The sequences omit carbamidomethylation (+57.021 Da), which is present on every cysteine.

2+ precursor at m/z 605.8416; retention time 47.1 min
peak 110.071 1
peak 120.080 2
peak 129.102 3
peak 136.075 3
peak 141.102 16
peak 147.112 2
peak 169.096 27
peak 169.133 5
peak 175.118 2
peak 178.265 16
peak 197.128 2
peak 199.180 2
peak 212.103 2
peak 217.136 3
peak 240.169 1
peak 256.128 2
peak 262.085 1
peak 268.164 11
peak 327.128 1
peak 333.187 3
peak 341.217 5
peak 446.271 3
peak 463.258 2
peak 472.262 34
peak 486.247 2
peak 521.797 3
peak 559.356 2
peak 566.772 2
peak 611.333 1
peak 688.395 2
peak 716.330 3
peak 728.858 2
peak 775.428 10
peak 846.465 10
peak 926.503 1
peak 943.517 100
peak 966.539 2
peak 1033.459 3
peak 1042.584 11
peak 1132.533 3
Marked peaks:
175.118	y1 +R
333.187	y3 +AS
446.271	y4 +L
559.356	y5 +L
688.395	y6 +E
775.428	y7 +S
846.465	y8 +A
943.517	y9 +P
472.262	y9++
1042.584	y10 +V
521.797	y10++
169.096	b2 +AP
268.164	b3 +V
463.258	y9-H2O++
141.102	a2
240.169	a3
169.133	int PV-CO
197.128	int PV
256.128	int PAS
611.333	int PASELL
Candidate: APVPASELLASR
P(correct): 99%
Other possibilities: nothing close
PTMs: none | Molecular formula: C53H91N15O17 | Calculated monoisotopic mass: 1209.6717 Da | Error: -2.5 ppm | Intensity explained: 81% | From protein: Plectin (PLEC, A0A8I5N612) | Measured neutral mass: 1209.669 Da | Order not fixed by the main ion series: A1-P2, A10-S11

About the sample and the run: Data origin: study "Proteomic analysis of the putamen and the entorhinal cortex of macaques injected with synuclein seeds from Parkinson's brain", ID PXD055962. Sample conditions: organism: Papio (baboon). The protein sample was treated with trypsin for digestion. MS instrument: Orbitrap Fusion Lumos | fragmentation: HCD.